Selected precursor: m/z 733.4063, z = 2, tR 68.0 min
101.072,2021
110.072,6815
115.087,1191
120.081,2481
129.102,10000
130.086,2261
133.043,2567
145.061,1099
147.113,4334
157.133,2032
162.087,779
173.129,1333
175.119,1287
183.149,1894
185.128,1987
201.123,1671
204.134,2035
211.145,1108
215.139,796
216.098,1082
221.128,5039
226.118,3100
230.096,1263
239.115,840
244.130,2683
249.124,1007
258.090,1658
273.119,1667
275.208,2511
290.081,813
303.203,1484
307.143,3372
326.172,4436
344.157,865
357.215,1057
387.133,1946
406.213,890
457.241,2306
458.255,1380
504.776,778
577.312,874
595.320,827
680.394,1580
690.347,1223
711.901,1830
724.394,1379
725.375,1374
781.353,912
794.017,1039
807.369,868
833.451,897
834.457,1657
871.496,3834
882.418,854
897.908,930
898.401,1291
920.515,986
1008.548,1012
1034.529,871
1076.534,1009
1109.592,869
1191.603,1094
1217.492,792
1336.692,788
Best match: (+43.01)-SLLTHPEAAIDKK
Conf.: likely
Interpreted peaks:
110.072 immonium H
129.102 y1-H2O
130.086 y1-NH3
147.113 y1
226.118 b2-H2O
244.130 b2
275.208 y2
357.215 b3
504.776 y9²⁺
577.312 b5-H2O
595.320 b5
724.394 precursor-H2O²⁺
871.496 y8
1008.548 y9
1109.592 y10
1191.603 b11

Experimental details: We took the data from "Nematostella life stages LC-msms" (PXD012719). The sample is from Nematostella vectensis. The digest was prepared with trypsin. These are HCD spectra acquired on Q Exactive.